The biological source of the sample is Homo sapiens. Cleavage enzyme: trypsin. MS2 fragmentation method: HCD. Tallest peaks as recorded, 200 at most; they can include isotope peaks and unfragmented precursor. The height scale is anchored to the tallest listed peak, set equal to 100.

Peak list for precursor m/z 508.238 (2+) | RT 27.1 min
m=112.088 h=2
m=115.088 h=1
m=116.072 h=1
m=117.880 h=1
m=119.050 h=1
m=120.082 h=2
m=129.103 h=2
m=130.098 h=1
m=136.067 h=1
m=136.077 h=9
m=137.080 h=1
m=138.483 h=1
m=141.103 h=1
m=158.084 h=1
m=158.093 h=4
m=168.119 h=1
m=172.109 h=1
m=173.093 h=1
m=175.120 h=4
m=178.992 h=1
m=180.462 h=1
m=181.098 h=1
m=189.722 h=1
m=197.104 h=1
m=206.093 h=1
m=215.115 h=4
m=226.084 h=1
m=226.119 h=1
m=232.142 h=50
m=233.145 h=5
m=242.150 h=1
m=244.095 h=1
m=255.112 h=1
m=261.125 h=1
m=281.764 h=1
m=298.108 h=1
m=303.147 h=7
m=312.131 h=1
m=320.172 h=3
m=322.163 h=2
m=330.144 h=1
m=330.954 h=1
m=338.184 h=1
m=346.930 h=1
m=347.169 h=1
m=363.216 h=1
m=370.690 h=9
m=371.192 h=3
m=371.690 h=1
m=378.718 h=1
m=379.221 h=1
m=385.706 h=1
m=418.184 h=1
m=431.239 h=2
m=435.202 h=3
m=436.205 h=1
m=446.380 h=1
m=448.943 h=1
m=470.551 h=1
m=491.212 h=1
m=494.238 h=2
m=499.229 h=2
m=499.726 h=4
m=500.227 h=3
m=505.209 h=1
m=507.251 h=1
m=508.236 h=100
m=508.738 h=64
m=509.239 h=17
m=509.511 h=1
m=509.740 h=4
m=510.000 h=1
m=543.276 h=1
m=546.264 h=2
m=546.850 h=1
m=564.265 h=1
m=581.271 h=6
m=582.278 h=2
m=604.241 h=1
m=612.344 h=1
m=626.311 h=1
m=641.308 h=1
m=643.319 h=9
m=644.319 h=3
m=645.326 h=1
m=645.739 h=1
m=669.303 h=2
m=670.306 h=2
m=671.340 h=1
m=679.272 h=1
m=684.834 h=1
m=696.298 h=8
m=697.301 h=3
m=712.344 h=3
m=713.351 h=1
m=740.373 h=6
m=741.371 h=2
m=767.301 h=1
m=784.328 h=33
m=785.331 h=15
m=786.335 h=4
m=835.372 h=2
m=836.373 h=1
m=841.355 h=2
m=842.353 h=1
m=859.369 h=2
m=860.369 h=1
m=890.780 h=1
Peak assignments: 175.12 [y1] | 232.14 [y2] | 347.17 [y3] | 494.24 [y4] | 581.27 [y5] | 696.30 [y6] | 320.17 [b2] | 435.20 [b3] | 669.30 [b5] | 784.33 [b6] | 841.36 [b7] | 158.09 [y1-17] | 215.12 [y2-17] | 330.14 [y3-17] | 679.27 [y6-17] | 835.37 [y7-17] | 303.15 [b2-17] | 505.21 [b4-17] | 767.30 [b6-17] | 641.31 [a5] | 499.23 [parent-18(2+)] | 499.73 [parent-17(2+)] | 508.24 [parent(2+)] | 112.09 [immonium R-17] | 120.08 [immonium F] | 136.08 [immonium Y] | 137.08 [immonium Y M+1] | 233.15 [y2 M+1] | 436.21 [b3 M+1] | 500.23 [parent-17(2+) M+1] | 508.74 [parent(2+) M+1] | 509.24 [parent(2+) M+2] | 509.74 [parent(2+) M+3] | 582.28 [y5 M+1] | 697.30 [y6 M+1] | 785.33 [b6 M+1] | 786.34 [b6 M+2] | 836.37 [y7-17 M+1] | 842.35 [b7 M+1]
Possible identities:
- YRDSFDGR - 0.99
Modifications: none
Theoretical neutral mass: 1014.4519 Da
Matched intensity: 83%
Backbone bonds with an ion: 6 of 7
Observed mass: 1014.461 Da
Stretches of unproven order: Y1-R2